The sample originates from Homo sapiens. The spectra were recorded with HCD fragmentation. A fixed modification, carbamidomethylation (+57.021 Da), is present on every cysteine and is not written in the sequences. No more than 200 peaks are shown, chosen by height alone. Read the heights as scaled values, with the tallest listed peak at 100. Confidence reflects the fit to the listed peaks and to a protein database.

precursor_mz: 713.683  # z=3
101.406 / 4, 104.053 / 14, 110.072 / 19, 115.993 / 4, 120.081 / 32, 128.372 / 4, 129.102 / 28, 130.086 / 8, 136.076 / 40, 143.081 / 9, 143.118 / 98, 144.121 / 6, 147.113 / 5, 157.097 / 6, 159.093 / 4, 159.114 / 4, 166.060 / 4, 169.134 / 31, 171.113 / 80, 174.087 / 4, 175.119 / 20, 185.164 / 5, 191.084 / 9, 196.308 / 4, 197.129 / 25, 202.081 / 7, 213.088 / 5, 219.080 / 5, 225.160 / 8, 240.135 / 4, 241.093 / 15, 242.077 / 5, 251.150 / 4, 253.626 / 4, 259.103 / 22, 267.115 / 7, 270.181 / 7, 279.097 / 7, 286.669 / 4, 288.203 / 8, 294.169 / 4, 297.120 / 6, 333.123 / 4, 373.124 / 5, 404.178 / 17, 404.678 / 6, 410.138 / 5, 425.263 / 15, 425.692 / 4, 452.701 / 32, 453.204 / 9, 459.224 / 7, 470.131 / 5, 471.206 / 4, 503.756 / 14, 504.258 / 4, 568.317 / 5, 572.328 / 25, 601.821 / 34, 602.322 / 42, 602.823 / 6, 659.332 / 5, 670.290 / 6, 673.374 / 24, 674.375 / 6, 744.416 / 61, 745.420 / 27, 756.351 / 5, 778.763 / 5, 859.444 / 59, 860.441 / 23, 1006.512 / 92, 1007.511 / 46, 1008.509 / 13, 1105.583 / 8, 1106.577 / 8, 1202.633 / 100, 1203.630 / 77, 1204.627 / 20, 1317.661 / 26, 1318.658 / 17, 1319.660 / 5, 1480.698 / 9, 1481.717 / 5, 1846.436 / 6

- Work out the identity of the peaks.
  immonium M 104.053, immonium H 110.072, immonium F 120.081, int VG-CO 129.102, immonium Y 136.076, a2 143.118, a2 isotope 144.121, int VG 157.097, int PV-CO 169.134, b2 171.113, int NS-CO 174.087, y1 175.119, int SM-CO 191.084, int PV 197.129, int NS 202.081, int DP 213.088, int SM 219.080, int GNS-H2O 241.093, int HL 251.150, int GNS 259.103, b3 270.181, int YD 279.097, y4++ 286.669, y2 288.203, int NSM 333.123, int MYD 410.138, y3 425.263, int DPVF 459.224, y8++ 503.756, y8++ isotope 504.258, y4 572.328, y10++ 601.821, y10++ isotope 602.322, y10++ 2nd isotope 602.823, y11++ 659.332, y5 673.374, y5 isotope 674.375, y6 744.416, y6 isotope 745.420, y7 859.444, y7 isotope 860.441, y8 1006.512, y8 isotope 1007.511, y8 2nd isotope 1008.509, y9 1105.583, y9 isotope 1106.577, y10 1202.633, y10 isotope 1203.630, y10 2nd isotope 1204.627, y11 1317.661, y11 isotope 1318.658, y11 2nd isotope 1319.660

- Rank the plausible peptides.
  GIVGNSMYDPVFDATFHLR, 99%

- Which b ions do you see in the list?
  b2 and b3.

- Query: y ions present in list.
  y1, y2, y3, y4, y5, y6, y7, y8, y9, y10 and y11.